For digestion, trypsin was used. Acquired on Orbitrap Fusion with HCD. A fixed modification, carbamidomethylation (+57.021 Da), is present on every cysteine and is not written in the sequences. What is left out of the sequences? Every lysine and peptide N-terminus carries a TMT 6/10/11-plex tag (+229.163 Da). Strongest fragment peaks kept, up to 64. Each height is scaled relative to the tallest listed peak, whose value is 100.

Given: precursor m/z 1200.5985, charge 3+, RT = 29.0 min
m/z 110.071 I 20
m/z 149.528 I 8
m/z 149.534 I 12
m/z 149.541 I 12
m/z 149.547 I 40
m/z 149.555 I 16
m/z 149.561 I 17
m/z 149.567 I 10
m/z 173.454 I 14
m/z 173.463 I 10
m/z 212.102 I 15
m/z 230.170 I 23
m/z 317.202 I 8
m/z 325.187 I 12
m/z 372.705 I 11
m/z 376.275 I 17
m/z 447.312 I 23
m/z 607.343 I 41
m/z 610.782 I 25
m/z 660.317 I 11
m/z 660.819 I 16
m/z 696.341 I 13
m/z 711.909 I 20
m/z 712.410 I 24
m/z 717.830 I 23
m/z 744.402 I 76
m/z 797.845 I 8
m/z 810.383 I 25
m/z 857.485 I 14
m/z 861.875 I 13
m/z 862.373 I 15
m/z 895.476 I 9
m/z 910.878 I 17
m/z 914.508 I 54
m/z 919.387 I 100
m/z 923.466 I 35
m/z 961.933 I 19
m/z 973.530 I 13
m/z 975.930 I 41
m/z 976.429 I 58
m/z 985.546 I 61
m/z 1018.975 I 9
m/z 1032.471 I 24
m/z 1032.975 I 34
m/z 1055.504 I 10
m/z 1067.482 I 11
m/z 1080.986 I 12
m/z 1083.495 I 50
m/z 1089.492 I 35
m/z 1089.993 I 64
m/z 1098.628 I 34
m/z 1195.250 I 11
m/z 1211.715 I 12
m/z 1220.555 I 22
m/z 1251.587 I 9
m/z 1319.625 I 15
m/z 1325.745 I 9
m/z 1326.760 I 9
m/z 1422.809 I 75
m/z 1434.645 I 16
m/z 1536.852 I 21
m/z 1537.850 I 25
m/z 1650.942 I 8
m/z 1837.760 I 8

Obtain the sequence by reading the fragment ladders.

The precursor appears at m/z 1200.5985 with charge 3+; its neutral mass is 3598.774 Da.

The y ladder begins at 19.018 (water plus a proton) and is read from the C-terminus:
y1 376.275: +357.257 = K(+229.16)
y2 447.312: +71.037 = A
y3 607.343: +160.031 = C(+57.02)
y4 744.402: +137.059 = H
y5 857.485: +113.083 = L/I
y6 914.508: +57.023 = G
y7 985.546: +71.038 = A
y8 1098.628: +113.082 = L/I
y9 1211.715: +113.087 = L/I
y10 1325.745: +114.030 = N
y11 1422.809: +97.064 = P
y12 1536.852: +114.043 = N
From the last y ion to the whole peptide (MH+): 2062.93 = residues not identified by this step

b series (read from the N-terminus; start 1.007, a proton):
b1 317.202: +316.195 = S with the terminal +229.16
b? 696.341: +379.139 = residues not identified by this step
b? 810.383: +114.042 = N
b? 923.466: +113.083 = L/I
b? 1083.495: +160.029 = C(+57.02)
b? 1220.555: +137.060 = H
b? 1319.625: +99.070 = V
b? 1434.645: +115.020 = D
b? 1837.760: +403.115 = residues not identified by this step

Given the precursor mass, the b ion at 1837.760 and the y ion at 1536.852 break bonds that are 226.18 apart: maybe L/I + L/I

Reading, N- to C-terminus: S<gap 379.139>NLCHVD<gap 403.115><gap 226.18>NPNLLAGLHCAK (unresolved stretches are given as masses). Each L may be isoleucine.

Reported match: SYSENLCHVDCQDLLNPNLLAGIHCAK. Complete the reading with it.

Gap 379.139 -> YSE (379.138)
Gap 403.115 -> C(+57.02)QD (403.116)
Gap 226.18 -> LL (226.168)
The whole peptide comes to 3598.774 Da, against 3598.774 measured.

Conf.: 99%
Peak annotations: 110.071 (Imm-H), 212.102 (internal-NP), 230.170 (cleaved tag), 317.202 (b(1)), 325.187 (internal-LNP), 372.705 (y(4)(2+)), 376.275 (y(1)), 447.312 (y(2)), 607.343 (y(3)), 610.782 (b(8)(2+)), 660.317 (b(9)(2+)), 660.819 (b(9)(2+) M+1), 696.341 (b(4)), 711.909 (y(11)(2+)), 712.410 (y(11)(2+) M+1), 717.830 (b(10)(2+)), 744.402 (y(4)), 797.845 (b(11)(2+)), 810.383 (b(5)), 857.485 (y(5)), 861.875 (b(12)(2+)), 862.373 (b(12)(2+) M+1), 895.476 (a(6)), 910.878 (b(13)-17(2+)), 914.508 (y(6)), 919.387 (b(13)(2+)), 923.466 (b(6)), 975.930 (b(14)(2+)), 976.429 (b(14)(2+) M+1), 985.546 (y(7)), 1032.471 (b(15)(2+)), 1032.975 (b(15)(2+) M+1), 1055.504 (a(7)), 1080.986 (b(16)-17(2+)), 1083.495 (b(7)), 1089.492 (b(16)(2+)), 1089.993 (b(16)(2+) M+1), 1098.628 (y(8)), 1211.715 (y(9)), 1220.555 (b(8)), 1251.587 (b(19)(2+)), 1319.625 (b(9)), 1325.745 (y(10)), 1326.760 (y(10) M+1), 1422.809 (y(11)), 1434.645 (b(10)), 1536.852 (y(12)), 1537.850 (y(12) M+1), 1837.760 (b(13))